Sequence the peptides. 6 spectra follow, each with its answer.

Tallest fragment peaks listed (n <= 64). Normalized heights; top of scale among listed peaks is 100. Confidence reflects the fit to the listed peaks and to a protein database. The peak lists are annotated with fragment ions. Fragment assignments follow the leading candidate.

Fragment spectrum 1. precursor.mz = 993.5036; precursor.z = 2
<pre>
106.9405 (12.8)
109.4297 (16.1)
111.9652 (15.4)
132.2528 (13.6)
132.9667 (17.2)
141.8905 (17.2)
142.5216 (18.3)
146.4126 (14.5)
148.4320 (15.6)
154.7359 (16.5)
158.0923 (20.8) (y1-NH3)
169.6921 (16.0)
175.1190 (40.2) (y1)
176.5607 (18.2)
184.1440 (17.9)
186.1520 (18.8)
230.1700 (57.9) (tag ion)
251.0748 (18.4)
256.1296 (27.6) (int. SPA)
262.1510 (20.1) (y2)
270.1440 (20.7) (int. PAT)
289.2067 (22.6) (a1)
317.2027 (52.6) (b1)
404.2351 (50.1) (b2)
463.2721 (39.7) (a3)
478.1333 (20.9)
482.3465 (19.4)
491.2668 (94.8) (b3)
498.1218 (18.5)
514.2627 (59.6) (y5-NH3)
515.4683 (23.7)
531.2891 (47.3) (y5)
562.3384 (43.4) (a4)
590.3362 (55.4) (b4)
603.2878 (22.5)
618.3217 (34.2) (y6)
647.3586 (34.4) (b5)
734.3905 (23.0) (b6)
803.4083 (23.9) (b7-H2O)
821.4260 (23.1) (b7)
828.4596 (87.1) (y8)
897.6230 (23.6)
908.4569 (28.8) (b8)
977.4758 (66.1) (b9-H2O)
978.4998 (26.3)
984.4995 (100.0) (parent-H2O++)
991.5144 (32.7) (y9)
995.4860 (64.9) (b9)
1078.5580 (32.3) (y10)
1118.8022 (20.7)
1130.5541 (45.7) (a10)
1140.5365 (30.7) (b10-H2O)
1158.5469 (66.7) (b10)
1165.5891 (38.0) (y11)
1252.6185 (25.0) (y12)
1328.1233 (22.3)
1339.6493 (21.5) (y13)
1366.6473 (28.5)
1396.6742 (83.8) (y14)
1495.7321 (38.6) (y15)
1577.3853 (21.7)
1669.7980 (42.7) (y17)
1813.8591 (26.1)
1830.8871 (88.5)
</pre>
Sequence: (+229.16)-SSSVGSSSSYPISPATSR, 0.99

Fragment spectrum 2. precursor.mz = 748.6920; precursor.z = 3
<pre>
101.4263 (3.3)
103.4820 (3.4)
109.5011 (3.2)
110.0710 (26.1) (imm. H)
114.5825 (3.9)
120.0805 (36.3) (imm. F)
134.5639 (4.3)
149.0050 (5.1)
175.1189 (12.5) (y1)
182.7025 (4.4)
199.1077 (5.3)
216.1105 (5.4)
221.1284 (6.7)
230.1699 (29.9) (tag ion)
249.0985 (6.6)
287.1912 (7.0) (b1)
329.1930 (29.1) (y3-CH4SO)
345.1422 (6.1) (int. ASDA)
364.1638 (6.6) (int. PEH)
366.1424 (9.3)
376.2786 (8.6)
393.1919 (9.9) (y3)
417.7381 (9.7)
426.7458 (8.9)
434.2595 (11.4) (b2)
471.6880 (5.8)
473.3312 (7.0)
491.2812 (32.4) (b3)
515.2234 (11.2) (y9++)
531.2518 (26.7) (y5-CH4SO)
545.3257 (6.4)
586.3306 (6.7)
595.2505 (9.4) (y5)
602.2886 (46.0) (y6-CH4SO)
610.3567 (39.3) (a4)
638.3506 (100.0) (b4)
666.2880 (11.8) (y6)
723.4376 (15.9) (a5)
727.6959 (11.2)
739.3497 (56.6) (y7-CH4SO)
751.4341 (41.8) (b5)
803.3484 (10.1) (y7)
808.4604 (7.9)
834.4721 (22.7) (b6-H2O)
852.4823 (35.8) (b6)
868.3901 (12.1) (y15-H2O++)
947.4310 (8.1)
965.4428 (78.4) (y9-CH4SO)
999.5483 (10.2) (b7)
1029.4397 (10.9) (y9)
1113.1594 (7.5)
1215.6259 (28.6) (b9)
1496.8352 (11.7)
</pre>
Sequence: (+229.16)-GFGFITFTDPEHASDAM(+15.99)R, 0.99

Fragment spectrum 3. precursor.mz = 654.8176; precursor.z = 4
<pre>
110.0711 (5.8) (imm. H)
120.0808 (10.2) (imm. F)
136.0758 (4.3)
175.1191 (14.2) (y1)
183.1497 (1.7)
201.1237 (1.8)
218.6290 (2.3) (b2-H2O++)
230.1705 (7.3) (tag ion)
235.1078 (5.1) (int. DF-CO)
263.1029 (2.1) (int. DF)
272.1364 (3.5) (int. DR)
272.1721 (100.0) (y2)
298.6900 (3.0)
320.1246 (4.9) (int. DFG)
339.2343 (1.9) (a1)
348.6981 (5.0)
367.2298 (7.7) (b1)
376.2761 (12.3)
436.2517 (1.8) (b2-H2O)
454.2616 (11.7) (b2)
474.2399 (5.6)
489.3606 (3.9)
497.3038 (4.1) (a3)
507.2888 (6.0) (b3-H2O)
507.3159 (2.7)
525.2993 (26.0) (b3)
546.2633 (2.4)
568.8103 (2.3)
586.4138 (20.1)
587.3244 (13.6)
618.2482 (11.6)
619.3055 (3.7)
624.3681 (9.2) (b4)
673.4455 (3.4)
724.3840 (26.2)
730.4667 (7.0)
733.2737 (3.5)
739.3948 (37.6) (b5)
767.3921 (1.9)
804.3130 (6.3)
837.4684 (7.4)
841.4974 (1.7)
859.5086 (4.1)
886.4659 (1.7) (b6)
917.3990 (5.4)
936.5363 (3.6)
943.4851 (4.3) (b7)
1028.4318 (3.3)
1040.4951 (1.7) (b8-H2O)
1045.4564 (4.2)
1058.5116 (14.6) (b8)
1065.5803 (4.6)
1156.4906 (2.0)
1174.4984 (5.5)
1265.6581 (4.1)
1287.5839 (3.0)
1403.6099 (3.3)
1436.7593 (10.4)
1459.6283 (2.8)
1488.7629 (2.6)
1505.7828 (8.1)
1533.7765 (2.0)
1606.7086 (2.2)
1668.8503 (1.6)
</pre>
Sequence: (+229.16)-HSAVDFGDLEQLADSGSDRDPR, 0.90

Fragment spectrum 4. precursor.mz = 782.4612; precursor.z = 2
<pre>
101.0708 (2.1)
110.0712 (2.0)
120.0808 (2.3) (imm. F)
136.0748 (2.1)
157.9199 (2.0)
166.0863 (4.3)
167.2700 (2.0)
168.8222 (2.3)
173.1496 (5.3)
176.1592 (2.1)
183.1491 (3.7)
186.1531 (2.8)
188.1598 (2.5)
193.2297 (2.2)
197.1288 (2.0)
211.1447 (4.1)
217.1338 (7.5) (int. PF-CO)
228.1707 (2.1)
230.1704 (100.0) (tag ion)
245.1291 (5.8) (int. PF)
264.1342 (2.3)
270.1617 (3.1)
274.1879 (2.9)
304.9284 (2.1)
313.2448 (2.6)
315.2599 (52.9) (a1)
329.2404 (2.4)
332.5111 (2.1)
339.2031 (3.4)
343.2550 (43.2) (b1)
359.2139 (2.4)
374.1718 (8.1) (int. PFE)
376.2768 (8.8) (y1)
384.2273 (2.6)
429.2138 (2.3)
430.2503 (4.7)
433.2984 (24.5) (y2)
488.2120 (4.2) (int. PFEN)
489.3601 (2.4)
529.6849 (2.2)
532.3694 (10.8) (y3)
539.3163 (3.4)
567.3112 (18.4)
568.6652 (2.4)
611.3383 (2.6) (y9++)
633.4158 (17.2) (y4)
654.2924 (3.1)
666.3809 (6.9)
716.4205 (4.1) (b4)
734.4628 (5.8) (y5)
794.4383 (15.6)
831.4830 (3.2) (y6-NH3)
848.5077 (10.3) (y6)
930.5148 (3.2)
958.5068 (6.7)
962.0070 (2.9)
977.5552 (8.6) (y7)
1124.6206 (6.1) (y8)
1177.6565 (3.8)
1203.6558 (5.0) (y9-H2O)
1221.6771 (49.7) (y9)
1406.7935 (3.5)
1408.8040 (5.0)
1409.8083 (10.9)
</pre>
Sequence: (+229.16)-IPFENTTVGK(+229.16), 0.99

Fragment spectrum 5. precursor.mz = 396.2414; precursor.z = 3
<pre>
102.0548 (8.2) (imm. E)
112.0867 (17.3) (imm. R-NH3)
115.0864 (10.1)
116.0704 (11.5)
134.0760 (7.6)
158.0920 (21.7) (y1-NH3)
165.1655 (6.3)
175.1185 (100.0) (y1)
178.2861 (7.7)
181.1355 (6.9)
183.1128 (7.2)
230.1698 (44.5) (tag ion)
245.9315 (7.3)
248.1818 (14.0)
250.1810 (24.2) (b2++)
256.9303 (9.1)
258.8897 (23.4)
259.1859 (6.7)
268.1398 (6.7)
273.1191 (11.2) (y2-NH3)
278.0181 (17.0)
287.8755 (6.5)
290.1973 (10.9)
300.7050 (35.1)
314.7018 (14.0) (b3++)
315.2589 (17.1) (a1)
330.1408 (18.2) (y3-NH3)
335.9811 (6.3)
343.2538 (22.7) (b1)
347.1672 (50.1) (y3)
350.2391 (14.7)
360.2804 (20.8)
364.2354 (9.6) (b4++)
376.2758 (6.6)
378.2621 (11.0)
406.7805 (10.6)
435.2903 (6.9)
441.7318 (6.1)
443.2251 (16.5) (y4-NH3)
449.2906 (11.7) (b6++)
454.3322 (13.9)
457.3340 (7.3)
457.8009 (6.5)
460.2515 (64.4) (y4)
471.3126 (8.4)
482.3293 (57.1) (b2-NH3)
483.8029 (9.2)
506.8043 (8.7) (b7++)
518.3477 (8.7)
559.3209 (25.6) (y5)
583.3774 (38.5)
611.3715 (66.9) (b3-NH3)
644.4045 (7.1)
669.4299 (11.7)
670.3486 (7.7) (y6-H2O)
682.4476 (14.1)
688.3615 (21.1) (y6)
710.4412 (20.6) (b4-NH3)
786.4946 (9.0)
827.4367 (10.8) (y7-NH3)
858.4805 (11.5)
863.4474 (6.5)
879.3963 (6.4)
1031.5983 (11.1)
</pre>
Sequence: (+229.16)-LREVLGDR, 0.99

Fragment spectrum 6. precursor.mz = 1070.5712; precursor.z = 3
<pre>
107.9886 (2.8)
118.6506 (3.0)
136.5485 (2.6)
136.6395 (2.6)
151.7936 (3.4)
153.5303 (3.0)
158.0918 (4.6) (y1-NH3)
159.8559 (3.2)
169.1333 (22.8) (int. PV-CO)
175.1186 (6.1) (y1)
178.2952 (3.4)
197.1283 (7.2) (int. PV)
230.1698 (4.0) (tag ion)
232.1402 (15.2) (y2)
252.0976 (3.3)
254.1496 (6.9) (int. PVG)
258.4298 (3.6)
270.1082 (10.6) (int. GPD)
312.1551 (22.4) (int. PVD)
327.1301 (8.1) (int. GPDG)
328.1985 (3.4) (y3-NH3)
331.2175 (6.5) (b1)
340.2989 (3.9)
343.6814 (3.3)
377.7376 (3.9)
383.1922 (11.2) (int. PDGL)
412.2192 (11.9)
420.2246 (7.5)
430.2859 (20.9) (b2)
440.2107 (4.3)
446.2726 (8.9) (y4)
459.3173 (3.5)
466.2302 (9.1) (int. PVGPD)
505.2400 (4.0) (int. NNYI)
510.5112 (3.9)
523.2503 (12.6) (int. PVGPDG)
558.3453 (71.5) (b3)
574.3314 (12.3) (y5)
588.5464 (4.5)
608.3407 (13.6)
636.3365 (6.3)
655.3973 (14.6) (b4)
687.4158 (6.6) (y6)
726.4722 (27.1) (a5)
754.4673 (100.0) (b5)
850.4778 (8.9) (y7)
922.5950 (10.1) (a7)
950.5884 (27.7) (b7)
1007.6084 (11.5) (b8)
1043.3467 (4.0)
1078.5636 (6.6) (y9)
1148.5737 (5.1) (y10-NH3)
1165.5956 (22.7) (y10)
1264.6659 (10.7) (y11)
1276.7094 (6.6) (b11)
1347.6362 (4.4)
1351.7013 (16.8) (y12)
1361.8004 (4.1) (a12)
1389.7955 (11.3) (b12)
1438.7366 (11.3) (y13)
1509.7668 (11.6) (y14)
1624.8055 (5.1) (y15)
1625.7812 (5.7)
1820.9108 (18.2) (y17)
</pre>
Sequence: (+229.16)-TVQPVPVGPDGLPVDASSVSNNYIQTLGR, 0.99

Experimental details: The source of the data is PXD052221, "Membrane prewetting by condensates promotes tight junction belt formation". Taxon: Canis lupus familiaris. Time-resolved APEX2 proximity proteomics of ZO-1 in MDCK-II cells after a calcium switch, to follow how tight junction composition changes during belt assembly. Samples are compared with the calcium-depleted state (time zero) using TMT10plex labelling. Proteins were digested with trypsin. The instrument in this experiment was Orbitrap Fusion Lumos.